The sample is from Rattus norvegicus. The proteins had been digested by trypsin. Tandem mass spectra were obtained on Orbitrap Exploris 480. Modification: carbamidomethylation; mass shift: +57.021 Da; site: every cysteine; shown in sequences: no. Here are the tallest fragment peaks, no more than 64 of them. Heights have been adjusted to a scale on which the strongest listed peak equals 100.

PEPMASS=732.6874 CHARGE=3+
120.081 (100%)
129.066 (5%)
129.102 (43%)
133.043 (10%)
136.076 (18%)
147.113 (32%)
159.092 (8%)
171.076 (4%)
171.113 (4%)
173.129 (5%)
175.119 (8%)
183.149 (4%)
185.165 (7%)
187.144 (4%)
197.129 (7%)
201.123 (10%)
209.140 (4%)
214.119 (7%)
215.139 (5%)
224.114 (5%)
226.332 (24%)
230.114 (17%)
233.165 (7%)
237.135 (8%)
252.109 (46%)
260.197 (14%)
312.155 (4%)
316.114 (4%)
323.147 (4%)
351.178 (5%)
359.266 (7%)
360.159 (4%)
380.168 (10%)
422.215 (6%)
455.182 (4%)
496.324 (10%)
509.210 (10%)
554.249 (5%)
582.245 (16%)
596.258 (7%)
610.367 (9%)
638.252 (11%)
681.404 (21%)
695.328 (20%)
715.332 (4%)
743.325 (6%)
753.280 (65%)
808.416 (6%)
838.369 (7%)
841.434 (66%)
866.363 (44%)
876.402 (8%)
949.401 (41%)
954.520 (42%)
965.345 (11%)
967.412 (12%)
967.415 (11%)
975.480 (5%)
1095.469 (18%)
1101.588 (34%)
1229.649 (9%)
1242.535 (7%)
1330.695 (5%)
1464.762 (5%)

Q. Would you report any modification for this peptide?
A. No, there is none to report.

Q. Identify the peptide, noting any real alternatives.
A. NHQEEDLTQFLCANHVLK
Confidence: 0.99

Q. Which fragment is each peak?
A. y1 = 147.113; y2 = 260.197; y3 = 359.266; y4 = 496.324; y5 = 610.367; y6 = 681.404; y7 = 841.434; y8 = 954.520; y9 = 1101.588; y10 = 1229.649; y11 = 1330.695; b2 = 252.109; b3 = 380.168; b4 = 509.210; b5 = 638.252; b6 = 753.280; b7 = 866.363; b8 = 967.412; b9 = 1095.469; b10 = 1242.535; y1-18 = 129.102; b8-18 = 949.401; a2 = 224.114; a7 = 838.369; int(LT-28) = 187.144; int(LT-18) = 197.129; int(HV-28) = 209.140; int(LT) = 215.139; int(TQ) = 230.114; int(HV) = 237.135; int(ANH) = 323.147; int(NHV) = 351.178; int(ANHV) = 422.215; immonium F = 120.081; immonium C(cam) = 133.043

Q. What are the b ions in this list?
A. b2, b3, b4, b5, b6, b7, b8, b9 and b10.

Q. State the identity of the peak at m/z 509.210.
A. Ion b4 is the peak at m/z 509.210: the first 4 residues (NHQE), charge 1+.